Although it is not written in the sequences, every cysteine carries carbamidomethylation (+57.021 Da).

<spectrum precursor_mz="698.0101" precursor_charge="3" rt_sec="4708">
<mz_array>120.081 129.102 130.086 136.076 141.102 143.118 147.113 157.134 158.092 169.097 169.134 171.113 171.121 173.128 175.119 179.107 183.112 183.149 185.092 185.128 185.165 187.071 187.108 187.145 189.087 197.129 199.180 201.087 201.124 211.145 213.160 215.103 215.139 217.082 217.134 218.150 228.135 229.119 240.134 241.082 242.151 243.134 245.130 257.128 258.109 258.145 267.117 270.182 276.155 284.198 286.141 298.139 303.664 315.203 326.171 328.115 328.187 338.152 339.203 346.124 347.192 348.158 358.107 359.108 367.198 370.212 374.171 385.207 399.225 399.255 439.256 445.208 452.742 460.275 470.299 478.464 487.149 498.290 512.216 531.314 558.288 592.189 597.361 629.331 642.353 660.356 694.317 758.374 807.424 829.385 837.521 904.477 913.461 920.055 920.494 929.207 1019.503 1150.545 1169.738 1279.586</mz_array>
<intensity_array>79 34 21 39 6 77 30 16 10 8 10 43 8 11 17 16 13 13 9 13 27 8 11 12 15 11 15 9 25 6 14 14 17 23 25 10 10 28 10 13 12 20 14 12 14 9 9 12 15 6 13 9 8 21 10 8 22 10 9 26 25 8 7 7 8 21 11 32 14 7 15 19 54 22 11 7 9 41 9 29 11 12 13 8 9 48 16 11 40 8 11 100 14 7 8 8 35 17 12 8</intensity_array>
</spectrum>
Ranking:
* GLVDLVSEEMDPFEALAEK 99%
PTMs: none | Elemental formula: C92H146N20O33S | Precursor error: +0.1 ppm | Matched intensity: 65% | Cleavages seen: 16 of 18 | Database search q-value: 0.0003 | Source protein: 2-hydroxyacyl-CoA dehydratase (GQ588_12615, A0A857DJ96) | Protein positions: 275-293 | Protein's organism: Dehalobacter restrictus | Observed mass: 2091.008 Da | Residues whose order the peaks leave open: G1-L2, S7-E8
Annotated peaks: 147.113 = y1, 276.155 = y2, 347.192 = y3, 460.275 = y4, 531.314 = y5, 660.356 = y6, 807.424 = y7, 904.477 = y8, 452.742 = y8(2+), 1019.503 = y9, 1150.545 = y10, 1279.586 = y11, 171.113 = b2, 270.182 = b3, 385.207 = b4, 498.290 = b5, 597.361 = b6, 129.102 = y1-H2O, 130.086 = y1-NH3, 258.145 = y2-H2O, 367.198 = b4-H2O, 143.118 = a2, 470.299 = a5, 157.134 = internal-AL-CO, 169.097 = internal-VS-H2O, 185.128 = internal-AL, 185.165 = internal-LV-CO, 187.108 = internal-VS, 189.087 = internal-SE-CO, 201.087 = internal-EA, 201.124 = internal-DL-CO, 213.160 = internal-LV, 215.103 = internal-VD, 217.082 = internal-SE, 217.134 = internal-PF-CO, 229.119 = internal-DL, 245.130 = internal-PF, 328.115 = internal-SEE-H2O, 328.187 = internal-LVD, 346.124 = internal-SEE, 348.158 = internal-FEA, 374.171 = internal-PFE, 445.208 = internal-PFEA, 558.288 = internal-PFEAL, 629.331 = internal-PFEALA, 120.081 = F immonium

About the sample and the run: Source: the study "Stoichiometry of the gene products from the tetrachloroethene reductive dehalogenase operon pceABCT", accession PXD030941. organism=Dehalobacter restrictus. Peptides were generated by digestion with trypsin. The measurements used Orbitrap Exploris 480 as the mass spectrometer and HCD for fragmentation.